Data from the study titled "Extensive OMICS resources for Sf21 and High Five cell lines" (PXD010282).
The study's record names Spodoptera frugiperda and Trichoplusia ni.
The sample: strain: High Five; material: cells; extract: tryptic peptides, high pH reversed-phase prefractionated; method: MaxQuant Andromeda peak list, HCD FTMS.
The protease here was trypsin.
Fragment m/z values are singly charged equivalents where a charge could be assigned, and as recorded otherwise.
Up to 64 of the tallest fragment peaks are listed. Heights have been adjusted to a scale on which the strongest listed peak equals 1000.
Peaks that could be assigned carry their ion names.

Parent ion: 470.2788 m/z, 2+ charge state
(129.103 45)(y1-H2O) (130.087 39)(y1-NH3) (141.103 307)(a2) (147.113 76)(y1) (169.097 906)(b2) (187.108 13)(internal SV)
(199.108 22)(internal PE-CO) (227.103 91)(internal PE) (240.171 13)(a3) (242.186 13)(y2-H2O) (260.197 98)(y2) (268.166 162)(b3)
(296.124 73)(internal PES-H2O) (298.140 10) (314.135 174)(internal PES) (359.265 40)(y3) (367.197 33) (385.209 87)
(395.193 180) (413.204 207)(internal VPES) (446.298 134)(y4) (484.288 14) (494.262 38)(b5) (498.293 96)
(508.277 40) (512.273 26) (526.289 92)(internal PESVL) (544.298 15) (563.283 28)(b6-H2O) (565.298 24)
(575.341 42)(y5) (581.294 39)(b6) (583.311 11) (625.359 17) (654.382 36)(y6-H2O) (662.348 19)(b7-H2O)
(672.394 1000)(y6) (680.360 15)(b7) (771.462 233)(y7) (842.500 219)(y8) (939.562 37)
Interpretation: PAVPESVLK
Probability: 0.99
Chemical formula: C43H74N10O13; Share of listed intensity explained: 88%; Bonds covered: 8 of 8; Termini: one end was not made by the enzyme; Residues whose order the peaks leave open: none